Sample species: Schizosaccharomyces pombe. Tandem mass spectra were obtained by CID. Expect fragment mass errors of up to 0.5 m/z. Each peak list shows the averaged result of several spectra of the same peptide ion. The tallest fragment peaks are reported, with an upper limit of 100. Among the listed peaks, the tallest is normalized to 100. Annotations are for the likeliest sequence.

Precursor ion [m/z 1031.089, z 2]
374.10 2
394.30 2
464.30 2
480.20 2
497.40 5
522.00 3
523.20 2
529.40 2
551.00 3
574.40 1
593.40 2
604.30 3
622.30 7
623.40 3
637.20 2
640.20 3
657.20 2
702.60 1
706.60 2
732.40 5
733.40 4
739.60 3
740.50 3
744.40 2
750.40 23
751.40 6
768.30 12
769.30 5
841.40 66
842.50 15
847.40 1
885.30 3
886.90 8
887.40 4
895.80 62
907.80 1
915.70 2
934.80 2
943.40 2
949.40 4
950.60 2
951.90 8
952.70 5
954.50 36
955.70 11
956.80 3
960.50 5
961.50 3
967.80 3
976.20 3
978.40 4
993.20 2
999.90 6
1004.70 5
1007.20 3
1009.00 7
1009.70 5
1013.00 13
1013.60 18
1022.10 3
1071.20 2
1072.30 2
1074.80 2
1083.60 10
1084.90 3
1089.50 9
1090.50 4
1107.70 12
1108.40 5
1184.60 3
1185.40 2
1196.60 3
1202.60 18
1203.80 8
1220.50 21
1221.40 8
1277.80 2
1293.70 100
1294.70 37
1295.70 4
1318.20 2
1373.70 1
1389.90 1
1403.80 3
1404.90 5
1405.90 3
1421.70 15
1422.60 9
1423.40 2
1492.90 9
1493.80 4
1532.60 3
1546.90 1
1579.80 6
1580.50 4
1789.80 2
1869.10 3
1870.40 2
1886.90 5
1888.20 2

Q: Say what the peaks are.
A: 464.30 is b5-H2O, 529.40 is y4, 622.30 is b7-H2O, 623.40 is b7-H2O 13C, 657.20 is y5, 744.40 is y6, 750.40 is b8-H2O, 768.30 is b8, 769.30 is b8 13C, 841.40 is y7, 842.50 is y7 13C, 847.40 is b9-H2O, 886.90 is y16-H2O^2+ or y16-NH3^2+, 895.80 is y16^2+, 951.90 is y17^2+, 954.50 is y8, 960.50 is b10-H2O, 978.40 is b10, 1022.10 is prec-H2O^2+, 1083.60 is y9, 1089.50 is b11-H2O, 1107.70 is b11, 1196.60 is y10, 1202.60 is b12-H2O, 1220.50 is b12, 1221.40 is b12 13C, 1293.70 is y11, 1294.70 is y11 13C, 1403.80 is y12-H2O, 1421.70 is y12, 1422.60 is y12 13C, 1492.90 is y13, 1493.80 is y13 13C, 1532.60 is b15, 1579.80 is y14, 1869.10 is b18-H2O, 1886.90 is b18

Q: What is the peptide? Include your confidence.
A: GTLPLSAQPLELPSQQLLR, probability 0.99

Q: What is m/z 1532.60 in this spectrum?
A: m/z 1532.60 is due to b15, that is, the first 15 residues (GTLPLSAQPLELPSQ), charge 1+.

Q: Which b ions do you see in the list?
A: b8, b10, b11, b12, b15 and b18.

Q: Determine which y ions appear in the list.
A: y4, y5, y6, y7, y8, y9, y10, y11, y12, y13, y14, y16 and y17.